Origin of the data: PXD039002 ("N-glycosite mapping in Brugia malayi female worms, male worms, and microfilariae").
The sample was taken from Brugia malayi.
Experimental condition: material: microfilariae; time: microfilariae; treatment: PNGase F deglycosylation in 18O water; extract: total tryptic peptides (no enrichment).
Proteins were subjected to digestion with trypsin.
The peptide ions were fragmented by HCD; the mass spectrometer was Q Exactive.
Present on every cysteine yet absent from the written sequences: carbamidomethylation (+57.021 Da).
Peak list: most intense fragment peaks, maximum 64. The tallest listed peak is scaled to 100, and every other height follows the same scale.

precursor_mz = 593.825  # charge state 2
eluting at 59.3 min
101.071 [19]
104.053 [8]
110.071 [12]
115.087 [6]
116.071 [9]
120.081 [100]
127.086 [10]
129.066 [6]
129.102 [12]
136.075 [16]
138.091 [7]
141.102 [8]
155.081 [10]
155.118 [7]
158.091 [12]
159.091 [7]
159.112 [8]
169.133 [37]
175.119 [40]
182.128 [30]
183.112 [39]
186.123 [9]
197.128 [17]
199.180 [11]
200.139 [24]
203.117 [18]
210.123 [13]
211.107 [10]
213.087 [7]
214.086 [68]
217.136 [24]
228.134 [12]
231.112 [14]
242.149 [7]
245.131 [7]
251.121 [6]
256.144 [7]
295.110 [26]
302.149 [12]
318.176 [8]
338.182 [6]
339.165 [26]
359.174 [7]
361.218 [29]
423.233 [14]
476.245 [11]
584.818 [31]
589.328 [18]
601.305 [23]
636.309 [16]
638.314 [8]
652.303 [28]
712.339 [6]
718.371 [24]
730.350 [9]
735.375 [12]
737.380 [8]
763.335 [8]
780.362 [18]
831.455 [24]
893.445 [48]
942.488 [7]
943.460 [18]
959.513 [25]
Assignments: y1 (175.119), y3 (361.218), y4 (476.245), y5 (589.328), y6 (718.371), y7 (831.455), y8 (959.513), b2 (228.134), y1-NH3 (158.091), y8-NH3 (942.488), b2-H2O (210.123), b2-NH3 (211.107), b3-H2O (338.182), b3-NH3 (339.165), a1 (101.071), a2 (200.139), precursor-H2O²⁺ (584.818)
Sequence: QVQLELDSVR (0.99)
Molecular formula: C50H87N15O18
Monoisotopic mass: 1185.6354 Da
Matched intensity: 29%
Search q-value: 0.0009
Residues whose order the peaks leave open: Q1-V2, S8-V9